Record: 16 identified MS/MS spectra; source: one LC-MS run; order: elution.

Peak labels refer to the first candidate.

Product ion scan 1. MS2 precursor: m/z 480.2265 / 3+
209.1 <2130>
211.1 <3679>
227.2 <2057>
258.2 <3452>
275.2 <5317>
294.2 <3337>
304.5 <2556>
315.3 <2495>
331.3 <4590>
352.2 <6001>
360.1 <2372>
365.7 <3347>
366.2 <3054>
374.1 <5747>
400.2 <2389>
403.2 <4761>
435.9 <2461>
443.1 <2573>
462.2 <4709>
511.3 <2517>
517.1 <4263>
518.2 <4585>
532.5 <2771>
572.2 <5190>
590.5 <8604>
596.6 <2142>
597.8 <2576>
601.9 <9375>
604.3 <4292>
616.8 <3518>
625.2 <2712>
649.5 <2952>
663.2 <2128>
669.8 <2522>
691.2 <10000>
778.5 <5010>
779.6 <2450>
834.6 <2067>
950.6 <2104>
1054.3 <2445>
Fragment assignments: 403.2 is y3; 517.1 is y4; 604.3 is y5; 691.2 is y6; 778.5 is y7; 275.2 is b2; 374.1 is b3; 590.5 is b5; 331.3 is b6++; 462.2 is b9++; 443.1 is b4-H2O; 572.2 is b5-H2O; 779.6 is y7 13C
Peptide matches:
1) HHVSEASSSNVER - confident
Mods: none | Molecular formula: C57H91N21O23 | Calculated monoisotopic mass: 1437.6597 Da

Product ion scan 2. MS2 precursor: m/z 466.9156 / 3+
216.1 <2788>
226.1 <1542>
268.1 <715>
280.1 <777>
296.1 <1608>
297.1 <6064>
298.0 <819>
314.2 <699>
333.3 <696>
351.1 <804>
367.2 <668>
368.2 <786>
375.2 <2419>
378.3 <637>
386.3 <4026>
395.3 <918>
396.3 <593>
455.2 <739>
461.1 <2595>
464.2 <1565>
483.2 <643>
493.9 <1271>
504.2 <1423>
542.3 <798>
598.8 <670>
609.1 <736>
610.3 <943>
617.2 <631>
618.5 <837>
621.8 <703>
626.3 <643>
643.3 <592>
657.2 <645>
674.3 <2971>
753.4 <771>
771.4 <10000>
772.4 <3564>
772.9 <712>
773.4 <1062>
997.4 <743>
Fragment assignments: 375.2 is y4; 504.2 is y5; 617.2 is y6; 674.3 is y7; 771.4 is y8; 386.3 is y8++; 493.9 is y10++; 314.2 is b3; 753.4 is y8-H2O; 296.1 is b3-H2O; 297.1 is b3-NH3; 395.3 is b4-H2O; 483.2 is b5-NH3; 610.3 is b6-H2O; 461.1 is prec-H2O+++; 772.4 is y8 13C
Peptide matches:
1) QGQVSKPGLEGGNK - confident
Mods: none | Molecular formula: C58H99N19O21 | Calculated monoisotopic mass: 1397.7263 Da

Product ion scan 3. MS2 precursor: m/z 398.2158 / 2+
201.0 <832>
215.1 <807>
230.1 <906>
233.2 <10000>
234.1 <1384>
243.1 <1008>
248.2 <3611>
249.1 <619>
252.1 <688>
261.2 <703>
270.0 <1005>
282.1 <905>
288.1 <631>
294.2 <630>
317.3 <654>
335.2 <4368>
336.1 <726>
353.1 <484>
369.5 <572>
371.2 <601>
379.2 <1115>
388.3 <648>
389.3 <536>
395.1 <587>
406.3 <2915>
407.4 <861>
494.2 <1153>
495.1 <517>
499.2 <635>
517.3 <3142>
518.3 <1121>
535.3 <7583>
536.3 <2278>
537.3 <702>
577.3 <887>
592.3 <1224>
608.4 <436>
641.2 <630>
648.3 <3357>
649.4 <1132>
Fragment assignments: 248.2 is y2; 335.2 is y3; 406.3 is y4; 535.3 is y5; 648.3 is y6; 261.2 is b2; 649.4 is b6; 230.1 is y2-H2O; 317.3 is y3-H2O; 388.3 is y4-H2O; 233.2 is a2; 407.4 is y4 13C; 536.3 is y5 13C
Peptide matches:
1) FIEASTK - confident
Mods: none | Molecular formula: C36H58N8O12 | Calculated monoisotopic mass: 794.4174 Da

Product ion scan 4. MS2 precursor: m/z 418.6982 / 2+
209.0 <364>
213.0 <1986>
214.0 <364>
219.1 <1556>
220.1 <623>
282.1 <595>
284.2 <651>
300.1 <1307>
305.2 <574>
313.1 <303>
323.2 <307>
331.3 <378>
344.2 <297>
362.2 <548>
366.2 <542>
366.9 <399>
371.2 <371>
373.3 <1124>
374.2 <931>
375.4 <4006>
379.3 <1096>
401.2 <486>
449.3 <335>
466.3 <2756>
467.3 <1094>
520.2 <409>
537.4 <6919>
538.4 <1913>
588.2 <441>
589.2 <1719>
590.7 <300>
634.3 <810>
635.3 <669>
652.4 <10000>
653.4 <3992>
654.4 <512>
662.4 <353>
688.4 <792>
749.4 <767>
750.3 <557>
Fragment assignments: 379.3 is y3; 466.3 is y4; 537.4 is y5; 652.4 is y6; 749.4 is y7; 375.4 is y7++; 300.1 is b3; 371.2 is b4; 662.4 is b7; 305.2 is y2-NH3; 362.2 is y3-NH3; 449.3 is y4-NH3; 282.1 is b3-H2O; 634.3 is y6-H2O or a7; 467.3 is y4 13C; 538.4 is y5 13C; 653.4 is y6 13C
Peptide matches:
1) SPDASGFR - confident
Mods: none | Molecular formula: C35H53N11O13 | Calculated monoisotopic mass: 835.3824 Da

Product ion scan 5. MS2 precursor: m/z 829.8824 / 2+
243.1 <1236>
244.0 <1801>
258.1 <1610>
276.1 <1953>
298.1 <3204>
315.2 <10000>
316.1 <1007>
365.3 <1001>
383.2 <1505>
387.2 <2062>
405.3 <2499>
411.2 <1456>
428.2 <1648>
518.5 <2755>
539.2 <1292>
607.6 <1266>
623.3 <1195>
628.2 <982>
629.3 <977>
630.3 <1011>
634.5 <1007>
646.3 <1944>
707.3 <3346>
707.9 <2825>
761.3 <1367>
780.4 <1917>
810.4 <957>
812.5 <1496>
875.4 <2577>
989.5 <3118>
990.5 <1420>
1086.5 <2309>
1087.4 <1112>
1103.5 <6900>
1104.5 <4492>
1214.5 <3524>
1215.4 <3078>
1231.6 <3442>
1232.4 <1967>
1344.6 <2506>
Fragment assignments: 276.1 is y2; 405.3 is y3; 518.5 is y4; 646.3 is y5; 761.3 is y6; 875.4 is y7; 989.5 is y8; 1103.5 is y9; 1231.6 is y10; 1344.6 is y11; 315.2 is b3; 428.2 is b4; 258.1 is y2-H2O; 387.2 is y3-H2O; 1086.5 is y9-NH3; 1214.5 is y10-NH3; 298.1 is b3-NH3; 411.2 is b4-NH3; 539.2 is b5-NH3; 990.5 is y8 13C; 1087.4 is y9-NH3 13C; 1104.5 is y9 13C; 1215.4 is y10-NH3 13C; 1232.4 is y10 13C
Peptide matches:
1) ANELQNNNDQLEEK - confident
Mods: none | Molecular formula: C66H107N21O29 | Calculated monoisotopic mass: 1657.7544 Da

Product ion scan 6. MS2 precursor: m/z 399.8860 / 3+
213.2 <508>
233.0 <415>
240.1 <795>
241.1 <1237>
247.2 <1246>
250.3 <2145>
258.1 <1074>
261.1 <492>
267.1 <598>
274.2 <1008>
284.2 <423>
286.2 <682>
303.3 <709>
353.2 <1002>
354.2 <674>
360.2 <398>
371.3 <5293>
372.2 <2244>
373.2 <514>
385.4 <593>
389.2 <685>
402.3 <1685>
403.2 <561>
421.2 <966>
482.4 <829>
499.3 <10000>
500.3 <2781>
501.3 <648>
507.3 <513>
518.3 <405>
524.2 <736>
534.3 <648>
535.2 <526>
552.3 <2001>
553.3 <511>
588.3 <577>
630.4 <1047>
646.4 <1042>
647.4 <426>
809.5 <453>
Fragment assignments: 303.3 is y2; 402.3 is y3; 499.3 is y4; 250.3 is y4++; 646.4 is y5; 809.5 is y6; 258.1 is b2; 389.2 is b3; 552.3 is b4; 286.2 is y2-NH3; 240.1 is b2-H2O; 241.1 is b2-NH3; 371.3 is b3-H2O; 534.3 is b4-H2O; 403.2 is y3 13C; 500.3 is y4 13C; 553.3 is b4 13C; 647.4 is y5 13C
Peptide matches:
1) KEMYFPVRK - confident
Mods: none | Molecular formula: C56H88N14O13S | Calculated monoisotopic mass: 1196.6376 Da

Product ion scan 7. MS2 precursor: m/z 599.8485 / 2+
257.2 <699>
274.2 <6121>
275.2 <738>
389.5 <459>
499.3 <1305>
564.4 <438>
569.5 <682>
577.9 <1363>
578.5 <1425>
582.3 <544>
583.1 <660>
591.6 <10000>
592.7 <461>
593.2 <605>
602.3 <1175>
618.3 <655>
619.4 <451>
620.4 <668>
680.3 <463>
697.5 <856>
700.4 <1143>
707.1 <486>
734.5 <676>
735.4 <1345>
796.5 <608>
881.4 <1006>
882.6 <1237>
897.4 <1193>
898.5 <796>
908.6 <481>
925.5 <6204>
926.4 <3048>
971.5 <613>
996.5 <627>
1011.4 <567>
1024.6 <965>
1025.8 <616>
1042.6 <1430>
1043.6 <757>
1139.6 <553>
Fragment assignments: 274.2 is y2; 700.4 is y6; 971.5 is y9; 1042.6 is y10; 499.3 is b5; 697.5 is b7; 796.5 is b8; 925.5 is b9; 1024.6 is b10; 257.2 is y2-NH3; 680.3 is b7-NH3; 908.6 is b9-NH3; 897.4 is a9; 996.5 is a10; 926.4 is b9 13C; 1043.6 is y10 13C
Peptide matches:
1) RATAVPTVEVR - confident
Mods: none | Molecular formula: C51H91N17O16 | Calculated monoisotopic mass: 1197.6830 Da

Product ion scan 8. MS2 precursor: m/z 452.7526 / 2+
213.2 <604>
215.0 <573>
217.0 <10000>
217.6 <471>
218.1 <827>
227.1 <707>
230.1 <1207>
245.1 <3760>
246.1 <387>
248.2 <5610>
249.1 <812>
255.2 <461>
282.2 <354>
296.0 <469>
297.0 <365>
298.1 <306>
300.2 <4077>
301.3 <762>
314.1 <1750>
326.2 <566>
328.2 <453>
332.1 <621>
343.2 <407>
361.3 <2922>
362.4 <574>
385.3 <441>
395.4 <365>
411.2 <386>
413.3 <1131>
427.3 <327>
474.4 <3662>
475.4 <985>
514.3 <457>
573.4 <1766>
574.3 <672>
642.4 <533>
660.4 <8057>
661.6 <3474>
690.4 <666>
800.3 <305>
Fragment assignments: 248.2 is y2; 361.3 is y3; 474.4 is y4; 573.4 is y5; 660.4 is y6; 395.4 is y7++; 245.1 is b2; 332.1 is b3; 343.2 is y3-H2O; 642.4 is y6-H2O; 227.1 is b2-H2O; 314.1 is b3-H2O; 413.3 is b4-H2O; 217.0 is a2; 362.4 is y3 13C; 475.4 is y4 13C; 574.3 is y5 13C; 661.6 is y6 13C
Peptide matches:
1) DESVLITK - confident
Mods: none | Molecular formula: C39H69N9O15 | Calculated monoisotopic mass: 903.4913 Da

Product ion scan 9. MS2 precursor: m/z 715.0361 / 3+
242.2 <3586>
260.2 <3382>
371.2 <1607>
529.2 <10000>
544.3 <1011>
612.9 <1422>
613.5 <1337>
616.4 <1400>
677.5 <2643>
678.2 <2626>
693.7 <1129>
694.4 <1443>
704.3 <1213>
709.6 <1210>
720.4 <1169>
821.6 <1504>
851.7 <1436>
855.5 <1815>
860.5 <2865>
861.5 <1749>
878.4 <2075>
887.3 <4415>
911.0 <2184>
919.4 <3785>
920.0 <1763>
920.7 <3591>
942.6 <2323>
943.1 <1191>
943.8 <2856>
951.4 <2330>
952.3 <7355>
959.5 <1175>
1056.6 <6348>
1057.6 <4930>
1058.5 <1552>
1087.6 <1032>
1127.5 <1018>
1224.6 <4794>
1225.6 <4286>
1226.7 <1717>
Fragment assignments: 260.2 is y2; 616.4 is y5; 860.5 is y7; 959.5 is y8; 1056.6 is y9; 529.2 is y9++; 1127.5 is y10; 1224.6 is y11; 612.9 is y11++; 720.4 is y13++; 851.7 is y15++; 887.3 is y16++; 951.4 is y17++; 242.2 is b2; 371.2 is b3; 704.3 is b6; 919.4 is b8; 1087.6 is b10; 544.3 is b10++; 821.6 is b15++; 942.6 is b17++ or y17-H2O++; 861.5 is y7 13C; 1057.6 is y9 13C; 1225.6 is y11 13C
Peptide matches:
1) LKEAM(+15.99)DSKPAPVEDNLELK - confident
Mods: oxidation on M5 | Molecular formula: C92H155N23O33S | Calculated monoisotopic mass: 2142.0878 Da

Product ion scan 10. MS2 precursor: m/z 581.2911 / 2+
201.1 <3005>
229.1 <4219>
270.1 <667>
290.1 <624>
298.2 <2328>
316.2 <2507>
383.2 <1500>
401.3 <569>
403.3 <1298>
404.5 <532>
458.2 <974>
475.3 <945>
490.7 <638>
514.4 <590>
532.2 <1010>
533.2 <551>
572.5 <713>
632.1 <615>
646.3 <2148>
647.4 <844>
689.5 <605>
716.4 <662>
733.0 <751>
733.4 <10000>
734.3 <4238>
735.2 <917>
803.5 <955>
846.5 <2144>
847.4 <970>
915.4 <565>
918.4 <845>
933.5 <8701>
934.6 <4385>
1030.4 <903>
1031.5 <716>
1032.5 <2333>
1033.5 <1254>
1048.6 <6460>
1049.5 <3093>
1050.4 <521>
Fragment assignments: 290.1 is y2; 403.3 is y3; 532.2 is y4; 646.3 is y5; 733.4 is y6; 846.5 is y7; 933.5 is y8; 1048.6 is y9; 229.1 is b2; 316.2 is b3; 514.4 is y4-H2O; 716.4 is y6-NH3; 915.4 is y8-H2O; 1030.4 is y9-H2O; 298.2 is b3-H2O; 201.1 is a2; 401.3 is a4; 572.5 is prec-H2O++; 647.4 is y5 13C; 734.3 is y6 13C; 847.4 is y7 13C; 934.6 is y8 13C; 1049.5 is y9 13C
Peptide matches:
1) IDSLSNEIDR - confident
Mods: none | Molecular formula: C47H80N14O20 | Calculated monoisotopic mass: 1160.5673 Da

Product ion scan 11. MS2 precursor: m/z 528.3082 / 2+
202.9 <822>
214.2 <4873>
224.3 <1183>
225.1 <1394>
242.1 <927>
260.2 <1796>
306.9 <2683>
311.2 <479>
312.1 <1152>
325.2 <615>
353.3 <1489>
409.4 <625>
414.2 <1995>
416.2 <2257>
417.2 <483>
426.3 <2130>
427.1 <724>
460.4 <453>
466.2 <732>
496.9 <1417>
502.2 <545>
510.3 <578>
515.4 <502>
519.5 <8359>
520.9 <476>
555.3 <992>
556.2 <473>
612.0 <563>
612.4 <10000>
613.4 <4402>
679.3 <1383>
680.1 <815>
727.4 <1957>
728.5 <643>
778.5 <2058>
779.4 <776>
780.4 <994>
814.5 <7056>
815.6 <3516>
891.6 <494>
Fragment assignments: 260.2 is y2; 416.2 is y4; 515.4 is y5; 612.4 is y6; 306.9 is y6++; 727.4 is y7; 814.5 is y8; 242.1 is b2; 225.1 is b2-NH3; 311.2 is b3-H2O; 312.1 is b3-NH3; 426.3 is b4-H2O; 679.3 is b7-H2O; 778.5 is b8-H2O; 891.6 is b9-H2O; 214.2 is a2; 519.5 is prec-H2O++; 417.2 is y4 13C; 613.4 is y6 13C; 728.5 is y7 13C; 815.6 is y8 13C
Peptide matches:
1) QISDPVGVIK - confident
Mods: none | Molecular formula: C47H82N12O15 | Calculated monoisotopic mass: 1054.6023 Da

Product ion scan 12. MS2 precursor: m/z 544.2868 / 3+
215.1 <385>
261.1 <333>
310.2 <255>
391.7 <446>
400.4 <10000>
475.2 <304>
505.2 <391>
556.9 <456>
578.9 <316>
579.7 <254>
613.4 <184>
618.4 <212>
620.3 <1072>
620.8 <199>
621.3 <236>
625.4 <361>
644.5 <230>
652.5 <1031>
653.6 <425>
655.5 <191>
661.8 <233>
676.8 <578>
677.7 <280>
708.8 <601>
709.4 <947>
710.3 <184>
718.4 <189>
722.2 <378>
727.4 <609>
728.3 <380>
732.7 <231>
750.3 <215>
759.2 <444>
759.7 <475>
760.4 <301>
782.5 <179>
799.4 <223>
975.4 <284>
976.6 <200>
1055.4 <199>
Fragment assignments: 799.4 is y6; 400.4 is y6++; 578.9 is y9++; 652.5 is y10++; 708.8 is y11++; 215.1 is b2; 475.2 is b4; 310.2 is b3-H2O
Peptide matches:
1) LTIM(+15.99)IEDPRELER - probable
Mods: oxidation on M4 | Molecular formula: C69H119N19O24S | Calculated monoisotopic mass: 1629.8396 Da

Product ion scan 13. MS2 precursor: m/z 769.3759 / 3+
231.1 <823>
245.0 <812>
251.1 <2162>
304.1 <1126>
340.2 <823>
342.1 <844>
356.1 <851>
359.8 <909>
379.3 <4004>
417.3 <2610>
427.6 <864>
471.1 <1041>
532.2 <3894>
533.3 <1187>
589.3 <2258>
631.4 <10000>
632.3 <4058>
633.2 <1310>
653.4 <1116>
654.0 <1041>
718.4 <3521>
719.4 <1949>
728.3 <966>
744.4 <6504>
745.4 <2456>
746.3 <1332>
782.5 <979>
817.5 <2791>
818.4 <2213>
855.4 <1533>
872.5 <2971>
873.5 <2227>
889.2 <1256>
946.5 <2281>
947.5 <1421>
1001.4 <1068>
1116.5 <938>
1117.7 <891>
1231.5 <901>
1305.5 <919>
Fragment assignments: 304.1 is y2; 417.3 is y3; 532.2 is y4; 631.4 is y5; 744.4 is y6; 872.5 is y7; 1001.4 is y8; 1116.5 is y9; 1231.5 is y10; 251.1 is b2; 379.3 is b3; 589.3 is b5; 718.4 is b6; 359.8 is b6++; 817.5 is b7; 946.5 is b8; 1305.5 is b11; 653.4 is b11++; 855.4 is y7-NH3; 533.3 is y4 13C; 632.3 is y5 13C; 719.4 is b6 13C; 947.5 is b8 13C
Peptide matches:
1) LHQPIEVEEDDEQIVDLER - confident
Mods: none | Molecular formula: C98H156N26O38 | Calculated monoisotopic mass: 2305.1074 Da

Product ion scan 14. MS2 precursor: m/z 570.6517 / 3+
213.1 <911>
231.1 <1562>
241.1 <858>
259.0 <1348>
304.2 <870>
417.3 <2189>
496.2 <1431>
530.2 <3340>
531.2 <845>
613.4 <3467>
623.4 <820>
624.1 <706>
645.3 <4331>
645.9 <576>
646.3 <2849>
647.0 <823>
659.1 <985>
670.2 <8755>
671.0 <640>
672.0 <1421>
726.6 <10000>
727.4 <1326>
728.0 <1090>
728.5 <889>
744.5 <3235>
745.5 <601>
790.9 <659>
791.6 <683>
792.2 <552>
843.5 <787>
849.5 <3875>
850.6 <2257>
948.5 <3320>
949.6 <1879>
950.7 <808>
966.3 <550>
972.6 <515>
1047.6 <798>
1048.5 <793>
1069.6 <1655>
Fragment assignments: 304.2 is y2; 417.3 is y3; 530.2 is y4; 645.3 is y5; 744.5 is y6; 843.5 is y7; 972.6 is y8; 1069.6 is y9; 613.4 is y10++; 670.2 is y11++; 726.6 is y12++; 790.9 is y13++; 259.0 is b2; 966.3 is b8; 241.1 is b2-H2O; 623.4 is b5-H2O; 948.5 is b8-H2O; 1047.6 is b9-H2O; 231.1 is a2; 531.2 is y4 13C; 745.5 is y6 13C; 949.6 is b8-H2O 13C
Peptide matches:
1) EEILRPEVVDLIER - confident
Mods: none | Molecular formula: C75H128N20O25 | Calculated monoisotopic mass: 1708.9359 Da

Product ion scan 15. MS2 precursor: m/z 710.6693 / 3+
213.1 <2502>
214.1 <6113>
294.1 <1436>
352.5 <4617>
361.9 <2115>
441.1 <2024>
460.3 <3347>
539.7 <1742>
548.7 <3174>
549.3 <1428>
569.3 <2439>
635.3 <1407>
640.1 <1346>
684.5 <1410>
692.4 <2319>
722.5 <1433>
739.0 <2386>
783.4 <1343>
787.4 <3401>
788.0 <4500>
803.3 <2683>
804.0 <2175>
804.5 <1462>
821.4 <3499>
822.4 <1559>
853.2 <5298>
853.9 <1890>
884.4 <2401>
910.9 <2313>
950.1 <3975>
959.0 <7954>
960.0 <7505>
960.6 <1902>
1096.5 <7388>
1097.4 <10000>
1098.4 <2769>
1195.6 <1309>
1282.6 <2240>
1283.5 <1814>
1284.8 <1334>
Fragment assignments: 441.1 is y3; 569.3 is y4; 684.5 is y5; 783.4 is y6; 884.4 is y7; 1096.5 is y9; 548.7 is y9++; 1195.6 is y10; 1282.6 is y11; 739.0 is y13++; 787.4 is y14++; 853.2 is y15++; 959.0 is y17++; 214.1 is b2; 539.7 is y9-H2O++; 294.1 is y2 or b3-NH3; 1283.5 is y11 13C
Peptide matches:
1) NVPDMPGHSVPDTVDQFFK - confident
Mods: none | Molecular formula: C95H140N24O30S | Calculated monoisotopic mass: 2128.9888 Da

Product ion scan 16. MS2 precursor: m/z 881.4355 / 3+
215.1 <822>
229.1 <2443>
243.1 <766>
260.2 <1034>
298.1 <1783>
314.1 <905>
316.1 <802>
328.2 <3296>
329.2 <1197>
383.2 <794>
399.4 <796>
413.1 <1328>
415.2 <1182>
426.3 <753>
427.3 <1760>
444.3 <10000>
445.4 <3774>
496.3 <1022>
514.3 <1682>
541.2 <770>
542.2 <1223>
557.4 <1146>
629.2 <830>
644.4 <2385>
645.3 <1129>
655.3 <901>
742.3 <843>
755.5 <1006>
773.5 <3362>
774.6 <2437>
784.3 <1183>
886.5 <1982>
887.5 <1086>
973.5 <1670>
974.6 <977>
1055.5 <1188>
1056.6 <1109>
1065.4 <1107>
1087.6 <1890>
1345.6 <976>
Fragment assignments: 260.2 is y2; 444.3 is y4; 557.4 is y5; 644.4 is y6; 773.5 is y7; 886.5 is y8; 973.5 is y9; 1087.6 is y10; 1345.6 is y12; 1065.4 is y19++; 229.1 is b2; 328.2 is b3; 427.3 is b4; 514.3 is b5; 1055.5 is b10; 243.1 is y2-NH3; 426.3 is y4-H2O; 755.5 is y7-H2O; 496.3 is b5-H2O; 399.4 is a4; 445.4 is y4 13C; 645.3 is y6 13C; 887.5 is y8 13C; 974.6 is y9 13C
Peptide matches:
1) IDVVSPEADELEEENSLESLPSIK - confident
Mods: none | Molecular formula: C113H184N26O46 | Calculated monoisotopic mass: 2641.2858 Da

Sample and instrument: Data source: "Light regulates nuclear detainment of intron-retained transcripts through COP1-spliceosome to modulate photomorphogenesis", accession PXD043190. This sample is of Arabidopsis thaliana origin. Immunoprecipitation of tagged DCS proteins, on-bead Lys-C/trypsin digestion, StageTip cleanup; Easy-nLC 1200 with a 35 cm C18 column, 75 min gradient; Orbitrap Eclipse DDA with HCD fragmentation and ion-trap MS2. Conditions of this sample: genotype: DCS6 overexpression (YFP tag); treatment: immunoprecipitation bait DCS6 (YFP tag). Protein cleavage by trypsin. The experiment used HCD for fragmentation. Low-resolution MS/MS; allow 0.5 m/z on fragment masses.